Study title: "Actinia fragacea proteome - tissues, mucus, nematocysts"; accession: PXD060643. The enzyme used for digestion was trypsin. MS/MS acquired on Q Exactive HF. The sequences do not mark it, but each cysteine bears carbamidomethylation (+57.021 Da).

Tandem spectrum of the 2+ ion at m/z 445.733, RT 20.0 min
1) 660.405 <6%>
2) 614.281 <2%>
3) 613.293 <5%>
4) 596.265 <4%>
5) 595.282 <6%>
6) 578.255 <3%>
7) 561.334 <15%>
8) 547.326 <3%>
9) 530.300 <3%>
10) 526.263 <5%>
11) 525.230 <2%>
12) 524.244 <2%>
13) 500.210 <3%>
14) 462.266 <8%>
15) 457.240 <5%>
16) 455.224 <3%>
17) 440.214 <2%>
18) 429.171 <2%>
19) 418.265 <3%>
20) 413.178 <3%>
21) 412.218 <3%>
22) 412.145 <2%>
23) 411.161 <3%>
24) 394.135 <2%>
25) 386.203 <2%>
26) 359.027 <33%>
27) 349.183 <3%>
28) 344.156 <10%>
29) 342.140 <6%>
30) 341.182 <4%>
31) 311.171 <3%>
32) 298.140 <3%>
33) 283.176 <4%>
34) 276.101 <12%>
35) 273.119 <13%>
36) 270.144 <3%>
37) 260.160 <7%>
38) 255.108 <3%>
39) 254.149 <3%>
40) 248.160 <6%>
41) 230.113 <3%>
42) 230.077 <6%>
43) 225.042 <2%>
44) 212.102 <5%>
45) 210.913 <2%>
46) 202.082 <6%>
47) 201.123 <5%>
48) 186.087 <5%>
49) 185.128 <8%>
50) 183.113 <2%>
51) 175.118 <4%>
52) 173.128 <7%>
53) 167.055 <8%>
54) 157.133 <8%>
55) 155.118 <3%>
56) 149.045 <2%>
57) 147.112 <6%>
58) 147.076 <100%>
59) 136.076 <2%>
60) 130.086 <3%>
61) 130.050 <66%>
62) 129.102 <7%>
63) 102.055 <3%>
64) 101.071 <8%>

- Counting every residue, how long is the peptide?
  Length: 9 residues.

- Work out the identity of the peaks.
  - 147.08: y1 +Q
- 260.16: y2 +I
- 185.13: b2 +IA
- 386.20: b4 +SN
- 457.24: b5 +A
- 130.05: y1-NH3
- 254.15: b3-H2O
- 440.21: b5-NH3
- 526.26: b6-H2O
- 613.29: b7-H2O
- 614.28: b7-NH3
- 157.13: a2
- 173.13: int(SI-CO)
- 183.11: int(SI-H2O)
- 186.09: int(NA)
- 201.12: int(SI)
- 202.08: int(SN)
- 255.11: int(ASN-H2O)
- 273.12: int(ASN)
- 344.16: int(ASNA)
- 101.07: imm(Q)

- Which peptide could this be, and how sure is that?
  IASNASSIQ
Estimated probability: 99%

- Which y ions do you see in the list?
  y1 and y2.

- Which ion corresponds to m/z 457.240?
  The annotation at m/z 457.240 is b5, which stands for the first 5 residues (IASNA), charge 1+.

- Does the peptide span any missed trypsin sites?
  Missed cleavages: none.

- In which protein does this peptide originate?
  Large ribosomal subunit protein uL14 (LOC116295442, A0A6P8HUQ6, Actinia tenebrosa), residues 132 to 140.